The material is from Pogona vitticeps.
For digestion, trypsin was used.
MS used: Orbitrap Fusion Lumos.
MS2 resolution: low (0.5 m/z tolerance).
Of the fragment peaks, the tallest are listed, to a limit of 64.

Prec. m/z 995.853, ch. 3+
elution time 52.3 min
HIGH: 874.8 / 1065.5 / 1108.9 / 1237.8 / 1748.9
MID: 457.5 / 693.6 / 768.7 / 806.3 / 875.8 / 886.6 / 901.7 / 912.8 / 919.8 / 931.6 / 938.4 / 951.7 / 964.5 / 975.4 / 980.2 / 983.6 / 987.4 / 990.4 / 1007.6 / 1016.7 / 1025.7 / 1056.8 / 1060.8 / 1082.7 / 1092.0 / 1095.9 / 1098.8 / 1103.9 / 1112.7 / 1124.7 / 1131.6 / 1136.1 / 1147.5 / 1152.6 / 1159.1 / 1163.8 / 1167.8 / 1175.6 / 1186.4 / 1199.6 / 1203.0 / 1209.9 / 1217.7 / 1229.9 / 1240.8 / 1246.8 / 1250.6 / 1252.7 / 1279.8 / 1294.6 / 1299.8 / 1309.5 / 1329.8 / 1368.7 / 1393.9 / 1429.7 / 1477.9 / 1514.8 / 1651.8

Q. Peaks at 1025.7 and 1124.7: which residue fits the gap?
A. The spacing of 99.0 matches valine (V), whose residue mass is 99.1.

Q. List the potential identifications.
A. KAQAGAAAVGAEVLPPWKQEGYVATSETR
Est. probability: 0.99

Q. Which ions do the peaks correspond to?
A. 768.7 (b9); 874.8 (y15 2+); 931.6 (y16 2+); 983.6 (y9); 1007.6 (b12-H2O); 1025.7 (b12); 1112.7 (y10); 1124.7 (b13); 1159.1 (y21 2+); 1237.8 (b14); 1240.8 (y11); 1294.6 (y25 2+); 1329.8 (y26 2+); 1368.7 (y12); 1393.9 (y27 2+); 1429.7 (y28 2+); 1651.8 (y14); 1748.9 (y15)

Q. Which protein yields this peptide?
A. Titin (TTN, A0ABM5EUM0), residues 340 to 368.

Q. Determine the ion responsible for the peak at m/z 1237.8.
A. Identity of m/z 1237.8: b14 - the first 14 residues (KAQAGAAAVGAEVL), charge 1+.